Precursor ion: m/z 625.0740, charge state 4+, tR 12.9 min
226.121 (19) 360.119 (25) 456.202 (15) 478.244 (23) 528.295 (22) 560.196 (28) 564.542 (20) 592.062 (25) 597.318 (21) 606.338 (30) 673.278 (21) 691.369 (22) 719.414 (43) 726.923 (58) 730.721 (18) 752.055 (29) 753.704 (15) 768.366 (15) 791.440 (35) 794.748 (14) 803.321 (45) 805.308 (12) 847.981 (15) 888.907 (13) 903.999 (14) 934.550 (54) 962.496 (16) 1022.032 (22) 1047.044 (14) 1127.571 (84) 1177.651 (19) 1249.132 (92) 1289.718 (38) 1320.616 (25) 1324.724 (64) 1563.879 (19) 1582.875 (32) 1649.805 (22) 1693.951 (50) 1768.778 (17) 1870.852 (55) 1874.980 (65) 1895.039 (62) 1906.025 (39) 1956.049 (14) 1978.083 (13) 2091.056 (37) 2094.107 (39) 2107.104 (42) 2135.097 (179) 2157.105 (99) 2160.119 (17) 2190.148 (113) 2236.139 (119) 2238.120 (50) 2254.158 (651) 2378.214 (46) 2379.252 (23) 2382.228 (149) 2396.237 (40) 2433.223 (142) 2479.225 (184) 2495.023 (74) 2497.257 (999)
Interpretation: DKPDM[Oxidation]AEIEKFDKSKLKKTET
Chance of being right: 0.99
Mods: oxidation on M5; Theoretical neutral mass: 2496.2782 Da; Precursor mass error: -4.5 ppm; Matched intensity: 69%; Backbone bonds with an ion: 15 of 20; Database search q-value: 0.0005; Protein match: Thymosin beta-4 (Tmsb4x, P62329); Position in protein: 3-23; Species: Rattus norvegicus; Neutral mass: 2496.267 Da; Residues whose order the peaks leave open: A6-E7, D12-K13, S14-K15, K18-E20
Fragment annotation: 226.12 b2-H2O, 360.12 internal PDM[Oxidation], 456.20 b4, 478.24 y4, 560.20 internal PDM[Oxidation]AE, 606.34 y5, 673.28 internal PDM[Oxidation]AEI, 719.41 y6, 726.92 y12++, 752.06 y19+++, 791.44 y13++, 794.75 y20+++, 803.32 b7, 847.98 y14++, 904.00 y15-NH3++, 934.55 y8, 1127.57 y19++, 1177.65 y10, 1249.13 precursor++, 1320.62 b11, 1324.72 y11, 1563.88 y13-H2O, 1895.04 y16, 1956.05 b17-CH4SO, 1978.08 y17-CH4SO, 2157.11 y18, 2190.15 y19-CH4SO, 2236.14 y19-H2O, 2254.16 y19, 2378.21 b20, 2379.25 b20 isotope, 2382.23 y20, 2497.26 precursor

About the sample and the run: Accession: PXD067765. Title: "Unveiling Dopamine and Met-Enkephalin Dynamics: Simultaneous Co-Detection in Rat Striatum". The sample was obtained from Rattus norvegicus. Sample details: material: striatal slice releasate; extract: C18 microbead capture. No protease digestion was performed before the peptides were measured. Source instrument: timsTOF Pro 2.